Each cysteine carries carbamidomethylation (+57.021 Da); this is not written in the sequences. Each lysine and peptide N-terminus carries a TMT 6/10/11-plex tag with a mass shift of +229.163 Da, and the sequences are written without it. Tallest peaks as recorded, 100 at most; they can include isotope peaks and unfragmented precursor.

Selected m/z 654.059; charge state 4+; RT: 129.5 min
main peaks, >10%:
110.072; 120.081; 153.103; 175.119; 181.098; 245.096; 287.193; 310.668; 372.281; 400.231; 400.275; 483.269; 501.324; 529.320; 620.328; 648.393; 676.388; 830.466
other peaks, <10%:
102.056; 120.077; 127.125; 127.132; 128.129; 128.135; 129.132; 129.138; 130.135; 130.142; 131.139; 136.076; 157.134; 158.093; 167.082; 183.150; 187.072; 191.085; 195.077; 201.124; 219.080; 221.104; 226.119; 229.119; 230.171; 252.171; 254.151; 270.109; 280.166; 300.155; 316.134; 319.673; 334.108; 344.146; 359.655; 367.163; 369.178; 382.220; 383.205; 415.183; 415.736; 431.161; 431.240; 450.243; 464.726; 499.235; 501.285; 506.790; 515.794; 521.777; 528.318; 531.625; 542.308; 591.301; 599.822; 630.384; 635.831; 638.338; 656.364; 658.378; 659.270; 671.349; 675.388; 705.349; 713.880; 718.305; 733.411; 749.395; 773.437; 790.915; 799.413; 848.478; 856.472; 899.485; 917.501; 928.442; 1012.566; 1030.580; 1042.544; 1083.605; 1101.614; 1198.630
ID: GIEFPM(+15.99)ADLDALS(+79.97)PIHT(+79.97)PQR [near certain]
PTMs: oxidation on M6, phosphorylation on S13 and phosphorylation on T17
Cleavages seen: 9 of 19
Source protein: TOM1-like protein 2 (Tom1l2, Q5SRX1)
Location: 148-167
Organism: Mus musculus
Stretches of unproven order: M6-S13, P14-I15, H16-T17, P18-Q19
Peak labels:
175.12 y(1)
400.23 y(3)
718.31 y(5)
359.66 y(5)^2
928.44 y(7)
464.73 y(7)^2
287.19 b(1)
400.28 b(2)
529.32 b(3)
676.39 b(4)
773.44 b(5)
158.09 y(1)-17
382.22 y(3)-18
383.21 y(3)-17
483.27 y(4)-98
620.33 y(5)-98
310.67 y(5)-98^2
733.41 y(6)-98
830.47 y(7)-98
415.74 y(7)-98^2
499.24 y(8)-98^2
591.30 y(10)-98^2
705.35 y(12)-98^2
658.38 b(4)-18
1042.54 b(8)-64
372.28 a(2)
501.32 a(3)
648.39 a(4)
187.07 int AD
191.09 int M(+15.99)A-28
201.12 int DL-28
219.08 int M(+15.99)A
226.12 int PQ
229.12 int DL
245.10 int PM(+15.99)
300.16 int ADL
316.13 int PM(+15.99)A
334.11 int M(+15.99)AD
344.15 int DLD
415.18 int ADLD
431.16 int PM(+15.99)AD
659.27 int PM(+15.99)ADLD
102.06 immonium E
110.07 immonium H
120.08 immonium F
230.17 whole tag
127.13 reporter
127.13 reporter
128.13 reporter
128.14 reporter
129.13 reporter
129.14 reporter
130.14 reporter
130.14 reporter
131.14 reporter

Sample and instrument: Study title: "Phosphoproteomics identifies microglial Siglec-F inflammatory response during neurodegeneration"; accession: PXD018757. Sample from Mus musculus. Sample conditions: method: TMT labelled, phosphopeptide enrichment, LC-MS/MS. Proteolytic enzyme: trypsin. Ion dissociation was performed by HCD.